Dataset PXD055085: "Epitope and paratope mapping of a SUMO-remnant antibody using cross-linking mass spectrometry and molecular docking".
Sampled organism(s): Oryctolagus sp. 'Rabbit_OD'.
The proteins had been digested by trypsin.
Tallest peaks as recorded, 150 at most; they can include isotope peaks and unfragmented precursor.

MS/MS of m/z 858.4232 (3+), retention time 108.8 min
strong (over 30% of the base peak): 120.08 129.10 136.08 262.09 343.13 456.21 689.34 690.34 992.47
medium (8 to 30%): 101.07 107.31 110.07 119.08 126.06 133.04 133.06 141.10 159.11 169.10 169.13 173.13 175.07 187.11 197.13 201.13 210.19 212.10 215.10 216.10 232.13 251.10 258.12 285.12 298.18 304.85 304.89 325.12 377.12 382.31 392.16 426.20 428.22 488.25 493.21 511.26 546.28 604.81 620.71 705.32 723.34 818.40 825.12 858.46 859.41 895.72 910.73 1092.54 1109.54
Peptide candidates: {"QSSGLYSLSSVVSVTSSSQPVTC[Carbamidomethyl]NV": "fairly high"}
Monoisotopic mass: 2572.2327 Da
Bond coverage: 7 of 24
Specificity: one end was not made by the enzyme
Marked peaks: 101.07 a1; 133.04 immonium C(cam); 136.08 immonium Y; 159.11 int SV-CO; 169.10 int SV-H2O; 169.13 int PV-CO; 173.13 int SL-CO; 175.07 int SS; 187.11 int SV; 197.13 int PV; 201.13 int SL; 215.10 y2-NH3; 216.10 b2; 232.13 y2; 251.10 int YS; 262.09 int TC[Carbamidomethyl]; 285.12 b3-H2O; 298.18 int PVT; 343.13 b4-NH3; 392.16 y3; 456.21 b5-NH3; 493.21 y4; 689.34 y6; 690.34 y6+i; 705.32 b7-H2O; 723.34 b7; 818.40 b8-H2O; 992.47 b10-H2O; 1092.54 b11-NH3; 1109.54 b11